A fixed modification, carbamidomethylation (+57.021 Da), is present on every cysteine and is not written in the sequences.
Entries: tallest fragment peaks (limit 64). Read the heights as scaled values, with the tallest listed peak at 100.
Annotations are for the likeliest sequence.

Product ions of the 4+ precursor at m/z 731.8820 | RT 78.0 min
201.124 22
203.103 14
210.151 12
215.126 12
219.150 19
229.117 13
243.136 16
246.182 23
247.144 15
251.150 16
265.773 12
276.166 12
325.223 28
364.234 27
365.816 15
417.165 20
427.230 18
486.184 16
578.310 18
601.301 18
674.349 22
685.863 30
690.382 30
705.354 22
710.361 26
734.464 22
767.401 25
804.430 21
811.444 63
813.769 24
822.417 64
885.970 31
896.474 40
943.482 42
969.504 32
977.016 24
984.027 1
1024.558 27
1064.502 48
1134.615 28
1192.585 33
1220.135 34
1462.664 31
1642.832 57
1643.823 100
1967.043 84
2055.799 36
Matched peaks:
246.18: y_2
969.50: y_8
1642.83: y_14
885.97: y_15²⁺
1967.04: y_17
984.03: y_17²⁺
690.38: b_13²⁺
325.22: int PVK
417.17: int DSVD
1643.82: y_14 isotope
Best candidate: VSDSVDLLEPVKPFVAQMHNELTEVK
Assignment confidence: tentative, 60%

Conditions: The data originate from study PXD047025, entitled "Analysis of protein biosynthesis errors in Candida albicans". The analysed material came from Candida albicans. Experimental condition: strain: T0; genotype: wild type; material: cells; medium: YPD; time: exponential phase (OD 1.0-1.5). Proteins were proteolysed with trypsin. The mass spectrometer was Q Exactive.